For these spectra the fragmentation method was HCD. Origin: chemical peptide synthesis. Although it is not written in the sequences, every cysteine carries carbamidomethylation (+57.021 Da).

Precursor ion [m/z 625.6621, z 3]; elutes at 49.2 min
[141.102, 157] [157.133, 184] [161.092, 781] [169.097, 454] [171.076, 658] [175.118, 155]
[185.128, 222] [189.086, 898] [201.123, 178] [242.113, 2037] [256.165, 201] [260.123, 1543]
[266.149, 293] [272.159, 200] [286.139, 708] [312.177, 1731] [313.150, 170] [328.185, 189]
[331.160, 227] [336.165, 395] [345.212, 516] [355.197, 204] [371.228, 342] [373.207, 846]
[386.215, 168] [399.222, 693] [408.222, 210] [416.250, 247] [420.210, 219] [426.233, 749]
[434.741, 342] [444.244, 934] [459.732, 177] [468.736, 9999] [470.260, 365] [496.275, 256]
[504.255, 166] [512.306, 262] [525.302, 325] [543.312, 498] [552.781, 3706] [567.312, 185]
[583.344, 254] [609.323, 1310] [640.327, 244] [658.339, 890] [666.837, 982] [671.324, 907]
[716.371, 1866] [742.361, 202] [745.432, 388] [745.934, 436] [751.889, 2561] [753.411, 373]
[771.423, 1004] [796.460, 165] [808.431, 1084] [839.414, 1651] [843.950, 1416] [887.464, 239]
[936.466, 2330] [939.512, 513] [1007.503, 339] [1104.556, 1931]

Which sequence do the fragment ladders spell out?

The precursor is at m/z 625.6621, its charge is 3+, and its neutral mass is 1873.964 Da.

y-ion series, C-terminus onward, starting at 19.018 (water plus a proton):
y1 175.118: +156.100 = R
y2 312.177: +137.059 = H
y ion 671.324: +359.147 = an unassigned stretch
y ion 742.361: +71.037 = A
y ion 839.414: +97.053 = P
y ion 936.466: +97.052 = P
y ion 1007.503: +71.037 = A
y ion 1104.556: +97.053 = P
End of the y ladder to MH+: 770.42 = an unassigned stretch

The b ladder begins at 1.007 (a proton) and is read from the N-terminus:
b2 189.086: +188.079 = maybe G + M, or S + T; order not shown
b3 260.123: +71.037 = A
b4 373.207: +113.084 = L/I
b5 444.244: +71.037 = A
b6 543.312: +99.068 = V
b7 658.339: +115.027 = D
b8 771.423: +113.084 = L/I
b10 939.512: +168.089 = maybe A + P; order not shown

Partial sequence: [188.079]ALAVDLPAPPA[359.147]HR. Read L as L or I.

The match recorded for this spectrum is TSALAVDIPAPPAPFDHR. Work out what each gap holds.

188.079 = TS (calculated 188.080)
359.147 = PFD (calculated 359.148)
Whole peptide: calculated 1873.969 Da, measured 1873.964.

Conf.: 0.99
Matched peaks: 141.10 internal-PA-CO, 157.13 internal-AL-CO, 161.09 a2, 169.10 internal-PA, 171.08 b2-H2O, 175.12 y1, 185.13 internal-AL, 189.09 b2, 242.11 b3-H2O, 256.17 internal-ALA, 260.12 b3, 266.15 internal-PAP, 272.16 internal-SAL, 286.14 internal-AVD, 312.18 y2, 328.19 internal-VDI, 336.17 y5^2, 345.21 a4, 355.20 b4-H2O, 373.21 b4, 399.22 internal-LAVD, 416.25 a5, 420.21 y7^2, 426.23 b5-H2O, 444.24 b5, 459.73 y8-H2O^2, 468.74 y8^2, 504.26 y9^2, 525.30 b6-H2O, 543.31 b6, 552.78 y10^2, 609.32 y11^2, 640.33 b7-H2O, 658.34 b7, 666.84 y12^2, 671.32 y5, 716.37 y13^2, 742.36 y6, 751.89 y14^2, 753.41 b8-H2O, 771.42 b8, 808.43 y15^2, 839.41 y7, 843.95 y16^2, 887.46 y17^2, 936.47 y8, 939.51 b10, 1007.50 y9, 1104.56 y10